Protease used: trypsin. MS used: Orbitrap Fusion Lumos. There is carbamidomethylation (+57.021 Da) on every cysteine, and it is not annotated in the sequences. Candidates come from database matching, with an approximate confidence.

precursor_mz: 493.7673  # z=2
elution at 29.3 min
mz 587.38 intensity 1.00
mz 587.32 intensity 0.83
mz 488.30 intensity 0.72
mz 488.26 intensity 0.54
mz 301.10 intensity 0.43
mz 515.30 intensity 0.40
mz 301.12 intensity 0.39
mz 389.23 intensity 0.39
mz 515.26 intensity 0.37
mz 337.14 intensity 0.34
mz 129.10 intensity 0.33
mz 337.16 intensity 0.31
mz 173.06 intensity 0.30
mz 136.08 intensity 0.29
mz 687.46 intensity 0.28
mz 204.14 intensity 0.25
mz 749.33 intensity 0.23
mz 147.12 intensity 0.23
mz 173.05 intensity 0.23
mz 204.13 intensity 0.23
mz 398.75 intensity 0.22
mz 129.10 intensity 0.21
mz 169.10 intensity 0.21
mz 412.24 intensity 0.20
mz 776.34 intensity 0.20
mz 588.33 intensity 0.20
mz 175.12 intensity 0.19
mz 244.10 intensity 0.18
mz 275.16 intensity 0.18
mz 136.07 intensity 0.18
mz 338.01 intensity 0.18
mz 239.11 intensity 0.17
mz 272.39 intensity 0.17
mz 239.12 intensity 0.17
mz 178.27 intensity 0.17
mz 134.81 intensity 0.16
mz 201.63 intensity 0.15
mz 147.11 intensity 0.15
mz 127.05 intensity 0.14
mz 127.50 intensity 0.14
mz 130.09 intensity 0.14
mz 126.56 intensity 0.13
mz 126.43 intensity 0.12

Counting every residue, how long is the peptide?
It contains 10 residues.

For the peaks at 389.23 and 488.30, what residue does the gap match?
The two peaks differ by 99.07; this matches valine (V), residue mass 99.07.

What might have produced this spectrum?
GDQVVVNAGK 0.99

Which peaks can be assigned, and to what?
129.10 = y(1)-18, 130.09 = y(1)-17, 147.12 = y(1), 173.06 = b(2), 204.14 = y(2), 275.16 = y(3), 301.12 = b(3), 389.23 = y(4), 488.30 = y(5), 587.38 = y(6)

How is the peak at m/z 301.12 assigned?
For m/z 301.12, the assignment is b(3): the first 3 residues (GDQ), charge 1+.

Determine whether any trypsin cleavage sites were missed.
None.